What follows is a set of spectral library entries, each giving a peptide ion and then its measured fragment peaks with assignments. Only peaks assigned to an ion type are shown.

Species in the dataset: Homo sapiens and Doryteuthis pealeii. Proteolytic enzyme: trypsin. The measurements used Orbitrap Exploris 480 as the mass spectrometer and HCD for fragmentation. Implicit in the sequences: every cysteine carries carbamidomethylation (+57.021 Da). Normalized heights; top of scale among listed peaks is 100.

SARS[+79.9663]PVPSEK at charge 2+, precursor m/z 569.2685
129.102	71	y1-H2O
130.086	33	y1-NH3
131.081	7	a2
147.113	56	y1
258.145	13	y2-H2O
276.155	13	y2
296.124	8	internal PSE-H2O
314.135	7	internal PSE
315.177	9	b3
363.187	8	y3
384.198	26	b4-H3PO4
442.231	14	y4-H2O
460.240	100	y4
482.176	13	b4
520.280	67	prec-H3PO4++
580.319	38	b6-H3PO4
650.300	30	a6
656.362	9	y6
678.297	43	b6
844.372	7	b8-H2O
893.447	16	b9-H3PO4
991.422	9	b9
ID confidence: near certain, 98%